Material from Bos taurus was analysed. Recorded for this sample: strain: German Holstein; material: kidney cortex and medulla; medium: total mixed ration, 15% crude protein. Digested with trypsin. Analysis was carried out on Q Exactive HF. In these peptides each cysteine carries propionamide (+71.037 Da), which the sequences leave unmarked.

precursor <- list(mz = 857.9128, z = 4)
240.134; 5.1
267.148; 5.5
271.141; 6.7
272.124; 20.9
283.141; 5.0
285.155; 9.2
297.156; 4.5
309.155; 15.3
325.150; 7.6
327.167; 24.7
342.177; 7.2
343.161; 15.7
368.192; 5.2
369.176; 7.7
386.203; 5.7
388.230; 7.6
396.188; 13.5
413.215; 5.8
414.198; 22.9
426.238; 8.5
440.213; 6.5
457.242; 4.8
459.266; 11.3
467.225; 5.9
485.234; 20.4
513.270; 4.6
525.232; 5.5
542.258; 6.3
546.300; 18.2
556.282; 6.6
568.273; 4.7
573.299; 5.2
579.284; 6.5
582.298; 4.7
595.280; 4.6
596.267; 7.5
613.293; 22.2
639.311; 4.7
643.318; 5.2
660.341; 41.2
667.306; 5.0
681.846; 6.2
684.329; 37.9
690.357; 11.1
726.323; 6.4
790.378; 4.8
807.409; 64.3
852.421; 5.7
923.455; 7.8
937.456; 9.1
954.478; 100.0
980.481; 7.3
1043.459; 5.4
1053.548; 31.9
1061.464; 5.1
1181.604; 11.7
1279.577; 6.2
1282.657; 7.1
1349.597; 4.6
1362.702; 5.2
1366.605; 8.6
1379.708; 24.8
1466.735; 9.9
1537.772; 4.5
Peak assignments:
m/z 388.23: y3
m/z 459.27: y4
m/z 546.30: y5
m/z 660.34: y6
m/z 807.41: y7
m/z 954.48: y8
m/z 1053.55: y9
m/z 1181.60: y10
m/z 1282.66: y11
m/z 1379.71: y12
m/z 690.36: y12(2+)
m/z 1466.74: y13
m/z 1537.77: y14
m/z 272.12: b3
m/z 343.16: b4
m/z 414.20: b5
m/z 485.23: b6
m/z 613.29: b7
m/z 684.33: b8
m/z 852.42: b10
m/z 923.46: b11
m/z 980.48: b12
m/z 643.32: y6-NH3
m/z 790.38: y7-NH3
m/z 937.46: y8-NH3
m/z 582.30: y10-H2O(2+)
m/z 681.85: y12-NH3(2+)
m/z 325.15: b4-H2O
m/z 396.19: b5-H2O
m/z 467.23: b6-H2O
m/z 595.28: b7-H2O
m/z 596.27: b7-NH3
m/z 667.31: b8-NH3
m/z 386.20: a5
m/z 457.24: a6
m/z 240.13: int APA
m/z 271.14: int AAQ
m/z 283.14: int PGQ
m/z 285.16: int ANV
m/z 297.16: int QAP
m/z 309.16: int PTQ-H2O
m/z 327.17: int PTQ
m/z 342.18: int AAAQ
m/z 368.19: int AQAP
m/z 426.24: int PTQV
m/z 573.30: int PTQVF
Rank 1: AEAAAAQAPAAGPGQM(ox)SFTFASPTQVFFNSANVR
Certainty: 0.75
Runners-up: AEAAAAQAPAAGP(ox)GQMSFTFASPTQVFFNSANVR 0.25
Positional isomers that this scan does not fully resolve.
Observed mass: 3427.622 Da